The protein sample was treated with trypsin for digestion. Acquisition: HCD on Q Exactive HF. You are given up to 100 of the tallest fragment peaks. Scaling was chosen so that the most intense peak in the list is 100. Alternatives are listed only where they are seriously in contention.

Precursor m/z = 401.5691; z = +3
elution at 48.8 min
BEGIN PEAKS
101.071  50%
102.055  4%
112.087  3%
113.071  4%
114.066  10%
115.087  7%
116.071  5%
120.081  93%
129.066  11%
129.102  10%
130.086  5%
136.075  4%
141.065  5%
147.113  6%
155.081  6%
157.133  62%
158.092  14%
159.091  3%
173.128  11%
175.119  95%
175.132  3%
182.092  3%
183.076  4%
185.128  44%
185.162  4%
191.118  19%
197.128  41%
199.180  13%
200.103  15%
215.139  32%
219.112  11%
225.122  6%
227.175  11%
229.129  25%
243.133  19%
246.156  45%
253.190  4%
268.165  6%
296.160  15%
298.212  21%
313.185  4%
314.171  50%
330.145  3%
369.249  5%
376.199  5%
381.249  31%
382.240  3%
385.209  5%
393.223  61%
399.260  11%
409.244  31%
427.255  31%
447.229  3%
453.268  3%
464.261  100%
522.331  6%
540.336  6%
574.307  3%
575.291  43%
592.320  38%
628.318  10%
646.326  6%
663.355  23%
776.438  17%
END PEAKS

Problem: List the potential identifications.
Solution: ELAILAQAFAR 0.99

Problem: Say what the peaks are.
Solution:
464.261 → y4
175.119 → y1
120.081 → imm. F
157.133 → int(LA-CO)
393.223 → y3
101.071 → imm. Q
314.171 → b3
246.156 → y2
185.128 → int(LA)
575.291 → y5-NH3
592.320 → y5
215.139 → a2
409.244 → b4-H2O
427.255 → b4
229.129 → y2-NH3
663.355 → y6
298.212 → int(LAI)
243.133 → b2
191.118 → int(AF-CO)
776.438 → y7
296.160 → b3-H2O
200.103 → int(AQ)
158.092 → y1-NH3
199.180 → int(IL-CO)
399.260 → a4
219.112 → int(AF)
227.175 → int(IL)
646.326 → y6-NH3
540.336 → b5
225.122 → b2-H2O
522.331 → b5-H2O
369.249 → int(AILA)
376.199 → y3-NH3
313.185 → int(LAQ)
102.055 → a1
447.229 → y4-NH3
112.087 → imm. R-NH3

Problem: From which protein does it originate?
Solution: EF-hand domain-containing protein (PCOR1329_LOCUS35103, A0ABN9T379, Prorocentrum cordatum), residues 56 to 66.

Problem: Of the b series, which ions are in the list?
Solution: b2, b3, b4 and b5.

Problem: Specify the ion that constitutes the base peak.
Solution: Ion: y4. m/z: 464.261. Corresponds to the last 4 residues (AFAR), charge 1+.

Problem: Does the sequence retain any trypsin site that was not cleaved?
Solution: None present.